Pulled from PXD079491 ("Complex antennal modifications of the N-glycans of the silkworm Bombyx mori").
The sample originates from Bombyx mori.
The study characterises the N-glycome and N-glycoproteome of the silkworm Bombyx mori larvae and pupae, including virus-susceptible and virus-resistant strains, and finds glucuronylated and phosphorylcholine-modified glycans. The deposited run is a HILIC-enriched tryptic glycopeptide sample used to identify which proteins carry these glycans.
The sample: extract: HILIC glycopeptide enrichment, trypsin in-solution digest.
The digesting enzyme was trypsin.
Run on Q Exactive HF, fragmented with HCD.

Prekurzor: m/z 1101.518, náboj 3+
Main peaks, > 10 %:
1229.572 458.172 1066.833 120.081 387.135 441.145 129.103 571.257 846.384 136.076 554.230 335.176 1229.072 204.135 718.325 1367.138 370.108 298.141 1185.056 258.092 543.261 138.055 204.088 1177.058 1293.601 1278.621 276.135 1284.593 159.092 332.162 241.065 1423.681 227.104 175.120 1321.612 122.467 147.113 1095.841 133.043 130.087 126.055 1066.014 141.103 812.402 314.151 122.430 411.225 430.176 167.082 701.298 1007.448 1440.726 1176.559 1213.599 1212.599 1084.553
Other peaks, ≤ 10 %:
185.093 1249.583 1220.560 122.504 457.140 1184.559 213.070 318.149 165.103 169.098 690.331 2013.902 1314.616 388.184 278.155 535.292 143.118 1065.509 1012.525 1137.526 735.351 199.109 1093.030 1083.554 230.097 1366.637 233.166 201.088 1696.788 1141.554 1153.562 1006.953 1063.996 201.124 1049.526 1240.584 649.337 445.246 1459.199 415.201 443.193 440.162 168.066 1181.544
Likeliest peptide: C[Carbamidomethyl]PEALFQPSFLGMESC[Carbamidomethyl]GIHETVYNSIM[Carbamidomethyl]K
Estimated confidence: more likely than not, 75%
Alternative assignments: none close
Marked peaks:
y1: 147.113
y2: 335.176
y4: 535.292
y5: 649.337
y6: 812.402
y8: 1012.525
y9: 1141.554
y10: 1278.621
y17 2+: 1006.953
y21 2+: 1229.072
y23 2+: 1366.637
b2: 258.092
b3: 387.135
b4: 458.172
b5: 571.257
b6: 718.325
b7: 846.384
y1-H2O: 129.103
y1-NH3: 130.087
y2-NH3: 318.149
y21-NH3 2+: 1220.560
y22-NH3 2+: 1284.593
b4-H2O: 440.162
a1: 133.043
a2: 230.097
a4: 430.176
a5: 543.261
a6: 690.331
prec-NH3 3+: 1095.841
int PEA: 298.141
int PSF-H2O: 314.151
int PSF: 332.162
int PEAL: 411.225
int PSFL: 445.246
immonium F: 120.081
immonium Y: 136.076
y17 2+ M+1: 1007.448